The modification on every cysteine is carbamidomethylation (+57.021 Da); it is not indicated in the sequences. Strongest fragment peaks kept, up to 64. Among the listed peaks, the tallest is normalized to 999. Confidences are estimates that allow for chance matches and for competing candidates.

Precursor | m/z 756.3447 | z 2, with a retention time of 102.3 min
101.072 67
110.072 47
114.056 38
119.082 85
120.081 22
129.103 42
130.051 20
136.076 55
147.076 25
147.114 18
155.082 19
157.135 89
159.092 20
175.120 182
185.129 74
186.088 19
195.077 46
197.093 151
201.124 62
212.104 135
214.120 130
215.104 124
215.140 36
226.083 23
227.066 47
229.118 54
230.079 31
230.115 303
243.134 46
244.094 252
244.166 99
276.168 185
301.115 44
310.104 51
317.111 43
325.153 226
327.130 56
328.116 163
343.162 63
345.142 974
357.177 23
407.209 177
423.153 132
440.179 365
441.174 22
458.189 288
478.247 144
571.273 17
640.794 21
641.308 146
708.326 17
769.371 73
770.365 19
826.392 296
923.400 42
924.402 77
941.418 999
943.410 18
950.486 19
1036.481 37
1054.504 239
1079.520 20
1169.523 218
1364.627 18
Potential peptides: {"[Carbamyl]-Q[Deamidated]VADIDGQYAMTR": "90%", "[Carbamyl]-Q[Deamidated]AVDIDGQYAMTR": "5%"}
These differ by one swap of neighbours.
Formula: C62H98N18O24S
Monoisotopic mass: 1510.6722 Da
Explained intensity: 54%
Bonds covered: 10 of 12
Species: Homo sapiens
Precursor neutral mass: 1510.675 Da
Order taken from the database: Q1-A3
Identified fragments (best match): 175.120 is y(1)+ | 276.168 is y(2)+ | 407.209 is y(3)+ | 478.247 is y(4)+ | 641.308 is y(5)+ | 769.371 is y(6)+ | 826.392 is y(7)+ | 941.418 is y(8)+ | 1054.504 is y(9)+ | 1169.523 is y(10)+ | 343.162 is b(3)+ | 458.189 is b(4)+ | 571.273 is b(5)+ | 923.400 is y(8)-H2O+ | 924.402 is y(8)-NH3+ | 1036.481 is y(9)-H2O+ | 325.153 is b(3)-H2O+ | 440.179 is b(4)-H2O+ | 186.088 is int GQ | 201.124 is int DI-CO | 229.118 is int DI | 301.115 is int DGQ | 101.072 is imm Q | 136.076 is imm Y

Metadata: The material is from Homo sapiens. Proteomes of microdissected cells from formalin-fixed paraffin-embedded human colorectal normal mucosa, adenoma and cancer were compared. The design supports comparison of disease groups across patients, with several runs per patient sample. Recorded for this sample: material: colorectal tissue, microdissected cells (FFPE); clinical group: cancer. Dissociation method: HCD.